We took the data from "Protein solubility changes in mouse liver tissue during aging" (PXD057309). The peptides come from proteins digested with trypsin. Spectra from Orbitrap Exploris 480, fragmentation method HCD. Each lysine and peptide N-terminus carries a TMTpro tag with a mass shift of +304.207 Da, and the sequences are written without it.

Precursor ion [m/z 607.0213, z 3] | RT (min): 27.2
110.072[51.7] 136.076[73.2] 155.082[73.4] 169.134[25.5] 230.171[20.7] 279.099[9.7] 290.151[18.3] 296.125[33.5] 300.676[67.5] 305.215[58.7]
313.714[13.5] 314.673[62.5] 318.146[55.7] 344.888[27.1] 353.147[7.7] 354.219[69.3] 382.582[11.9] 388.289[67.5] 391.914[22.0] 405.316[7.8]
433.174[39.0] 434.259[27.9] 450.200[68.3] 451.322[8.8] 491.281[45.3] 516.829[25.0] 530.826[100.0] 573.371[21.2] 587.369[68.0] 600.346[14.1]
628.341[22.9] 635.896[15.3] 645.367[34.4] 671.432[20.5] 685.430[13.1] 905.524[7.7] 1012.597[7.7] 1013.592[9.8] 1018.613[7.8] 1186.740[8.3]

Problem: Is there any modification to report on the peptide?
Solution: No, none to report.

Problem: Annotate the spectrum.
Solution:
| m/z | ion |
|---|---|
| 296.125 | y2 +YN |
| 353.147 | y3 +G |
| 450.200 | y4 +P |
| 434.259 | b1 +E |
| 491.281 | b2 +G |
| 628.341 | b3 +H |
| 314.673 | b3++ |
| 530.826 | b4++ +K |
| 587.369 | b5++ +L |
| 635.896 | b6++ +P |
| 685.430 | b7++ +V |
| 279.099 | y2-NH3 |
| 433.174 | y4-NH3 |
| 600.346 | a3 |
| 155.082 | internal PG |
| 318.146 | internal PGY |
| 110.072 | immonium H |
| 136.076 | immonium Y |
| 305.215 | cleaved tag |

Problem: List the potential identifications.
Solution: EGHKLPVPGYN (99%)